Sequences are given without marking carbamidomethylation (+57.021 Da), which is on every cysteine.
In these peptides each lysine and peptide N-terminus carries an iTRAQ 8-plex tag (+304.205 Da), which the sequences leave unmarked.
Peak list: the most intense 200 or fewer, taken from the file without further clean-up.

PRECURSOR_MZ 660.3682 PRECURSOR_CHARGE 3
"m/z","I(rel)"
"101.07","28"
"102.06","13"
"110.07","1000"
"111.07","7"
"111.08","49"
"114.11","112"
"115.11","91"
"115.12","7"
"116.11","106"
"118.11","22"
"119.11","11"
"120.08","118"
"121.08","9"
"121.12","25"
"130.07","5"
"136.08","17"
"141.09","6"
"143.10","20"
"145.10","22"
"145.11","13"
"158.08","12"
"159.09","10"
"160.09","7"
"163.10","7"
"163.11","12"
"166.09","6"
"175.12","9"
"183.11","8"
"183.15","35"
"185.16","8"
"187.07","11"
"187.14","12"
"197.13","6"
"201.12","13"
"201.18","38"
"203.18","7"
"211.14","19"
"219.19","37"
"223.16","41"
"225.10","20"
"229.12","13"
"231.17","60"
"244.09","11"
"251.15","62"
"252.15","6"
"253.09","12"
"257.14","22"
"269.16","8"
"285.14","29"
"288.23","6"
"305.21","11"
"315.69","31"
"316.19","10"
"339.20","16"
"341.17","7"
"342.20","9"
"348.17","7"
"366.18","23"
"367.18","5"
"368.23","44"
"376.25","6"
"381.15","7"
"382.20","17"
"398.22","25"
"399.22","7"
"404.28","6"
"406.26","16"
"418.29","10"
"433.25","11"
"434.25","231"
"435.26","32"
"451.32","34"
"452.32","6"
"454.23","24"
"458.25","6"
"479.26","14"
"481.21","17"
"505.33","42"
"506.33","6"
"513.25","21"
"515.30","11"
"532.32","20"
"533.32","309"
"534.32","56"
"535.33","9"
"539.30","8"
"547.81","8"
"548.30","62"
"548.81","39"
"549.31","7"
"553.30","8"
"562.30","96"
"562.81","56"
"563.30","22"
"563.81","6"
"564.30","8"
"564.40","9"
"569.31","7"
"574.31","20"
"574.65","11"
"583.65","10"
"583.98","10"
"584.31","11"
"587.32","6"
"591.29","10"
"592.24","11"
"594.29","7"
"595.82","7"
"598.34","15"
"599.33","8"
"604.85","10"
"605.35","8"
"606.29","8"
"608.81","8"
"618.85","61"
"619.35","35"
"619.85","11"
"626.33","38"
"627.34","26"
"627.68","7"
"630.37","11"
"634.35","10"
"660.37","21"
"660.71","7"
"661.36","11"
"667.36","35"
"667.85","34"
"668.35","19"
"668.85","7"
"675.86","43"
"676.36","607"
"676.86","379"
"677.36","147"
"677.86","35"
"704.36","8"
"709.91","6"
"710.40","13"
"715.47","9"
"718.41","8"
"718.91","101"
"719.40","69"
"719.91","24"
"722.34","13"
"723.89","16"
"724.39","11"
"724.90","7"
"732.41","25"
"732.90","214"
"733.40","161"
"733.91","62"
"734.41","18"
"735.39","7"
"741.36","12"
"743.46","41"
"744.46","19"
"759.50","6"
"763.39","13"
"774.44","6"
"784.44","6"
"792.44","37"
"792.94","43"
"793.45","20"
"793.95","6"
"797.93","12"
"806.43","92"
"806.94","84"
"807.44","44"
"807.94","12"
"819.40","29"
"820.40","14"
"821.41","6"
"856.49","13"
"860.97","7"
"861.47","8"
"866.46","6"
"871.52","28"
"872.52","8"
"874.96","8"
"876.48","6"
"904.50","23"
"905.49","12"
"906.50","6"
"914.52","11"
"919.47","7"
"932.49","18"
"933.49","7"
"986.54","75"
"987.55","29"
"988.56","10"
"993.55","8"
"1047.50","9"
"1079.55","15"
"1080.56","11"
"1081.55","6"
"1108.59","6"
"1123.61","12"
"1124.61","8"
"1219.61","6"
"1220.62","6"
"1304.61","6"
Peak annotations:
mz,ion
101.07,imm. Q
102.06,imm. E
110.07,imm. H
111.08,imm. H M+1
114.11,tag reporter
115.11,tag reporter
115.12,tag reporter
116.11,tag reporter
118.11,tag reporter
119.11,tag reporter
121.12,tag reporter
183.15,PI-CO internal
197.13,VP internal
201.12,LD-CO internal
211.14,PI internal
223.16,HL-CO internal
225.10,DH-CO internal
229.12,LD internal
231.17,y2
244.09,QD internal
251.15,HL internal
252.15,HL internal M+1
253.09,DH internal
257.14,FH-CO internal
285.14,FH internal
339.20,PIQ internal
342.20,LDI internal
366.18,DHL internal
367.18,DHL internal M+1
368.23,y3
381.15,QDH internal
398.22,IFH internal
399.22,IFH internal M+1
406.26,a1
434.25,b1
435.26,b1 M+1
454.23,PIQD internal
479.26,HLDI internal
481.21,DHLD internal
505.33,a2
506.33,a2 M+1
513.25,DIFH internal
515.30,y4
533.32,b2
534.32,b2 M+1
535.33,b2 M+2
553.30,b7-H2O++
562.30,b7++
562.81,b7++ M+1
591.29,PIQDH internal
618.85,b8++
619.35,b8++ M+1
619.85,b8++ M+2
630.37,b3
660.37,parent+++
660.71,parent+++ M+1
667.36,b9-H2O++
667.85,b9-H2O++ M+1
668.35,b9-H2O++ M+2
668.85,b9-H2O++ M+3
676.36,b9++
676.86,b9++ M+1
677.36,b9++ M+2
677.86,b9++ M+3
715.47,a4
723.89,y12++
724.39,y12++ M+1
724.90,y12++ M+2
732.90,b10++
733.40,b10++ M+1
733.91,b10++ M+2
734.41,b10++ M+3
743.46,b4
744.46,b4 M+1
797.93,b11-NH3++
806.43,b11++
806.94,b11++ M+1
807.44,b11++ M+2
807.94,b11++ M+3
856.49,y7
866.46,b12-NH3++
871.52,b5
872.52,b5 M+1
874.96,b12++
986.54,b6
987.55,b6 M+1
988.56,b6 M+2
993.55,y8
1108.59,y9
1123.61,b7
1124.61,b7 M+1
1219.61,y10-NH3
1220.62,y10-NH3 M+1
Likeliest peptide: EVPIQDHLDIFHLV (confidence 0.99)
Formula: C85[13C]7H143N22[15N]O25; Calculated mass: 1978.0831 Da; Matched intensity: 76%; Order taken from the database: L13-V14

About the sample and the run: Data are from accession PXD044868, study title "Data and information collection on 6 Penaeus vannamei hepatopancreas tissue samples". Organism: Penaeus vannamei. Sample conditions: material: hepatopancreas; treatment: white spot syndrome virus infection; time: 12 h post infection. Digestion enzyme: trypsin. MS/MS acquired on Q Exactive HF.